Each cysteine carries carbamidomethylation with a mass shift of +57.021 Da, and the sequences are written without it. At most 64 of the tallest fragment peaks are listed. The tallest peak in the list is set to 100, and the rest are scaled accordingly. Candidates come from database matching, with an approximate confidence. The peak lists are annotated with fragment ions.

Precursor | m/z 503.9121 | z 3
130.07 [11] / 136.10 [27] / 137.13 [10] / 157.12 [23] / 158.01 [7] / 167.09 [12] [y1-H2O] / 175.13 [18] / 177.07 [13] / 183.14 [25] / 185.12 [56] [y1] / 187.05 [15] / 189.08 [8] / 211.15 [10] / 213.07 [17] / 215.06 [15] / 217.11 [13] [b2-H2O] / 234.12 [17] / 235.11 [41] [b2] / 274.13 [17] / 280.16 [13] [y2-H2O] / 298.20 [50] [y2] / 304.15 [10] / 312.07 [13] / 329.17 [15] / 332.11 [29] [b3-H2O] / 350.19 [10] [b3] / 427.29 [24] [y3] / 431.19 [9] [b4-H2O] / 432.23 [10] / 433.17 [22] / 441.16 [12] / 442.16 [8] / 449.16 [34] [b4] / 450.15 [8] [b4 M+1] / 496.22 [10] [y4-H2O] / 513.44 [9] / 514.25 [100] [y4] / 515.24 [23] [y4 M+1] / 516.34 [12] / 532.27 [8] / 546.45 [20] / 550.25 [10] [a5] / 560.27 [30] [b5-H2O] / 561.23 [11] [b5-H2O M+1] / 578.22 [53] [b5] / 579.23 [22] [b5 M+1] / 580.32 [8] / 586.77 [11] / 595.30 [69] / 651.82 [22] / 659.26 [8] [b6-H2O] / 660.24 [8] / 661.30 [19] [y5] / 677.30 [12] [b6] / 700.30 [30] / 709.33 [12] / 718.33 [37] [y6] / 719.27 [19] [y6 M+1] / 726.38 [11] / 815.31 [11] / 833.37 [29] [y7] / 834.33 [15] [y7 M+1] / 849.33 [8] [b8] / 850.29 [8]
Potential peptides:
1. HPDVEVDGFSELR(+10.01) - 0.99
Modifications: a heavy SILAC label on R13
Formula: C59[13C]6H98N14[15N]4O23
Monoisotopic mass: 1508.7135 Da
Bond coverage: 11 of 12
Neutral mass: 1508.714 Da
Residues the ladder does not order: H1-P2

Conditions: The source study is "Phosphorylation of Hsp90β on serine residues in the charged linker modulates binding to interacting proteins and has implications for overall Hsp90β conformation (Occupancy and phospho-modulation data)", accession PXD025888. Species sampled: Homo sapiens. Acquisition instrument: Orbitrap Fusion. Expect fragment mass errors of up to 0.5 m/z.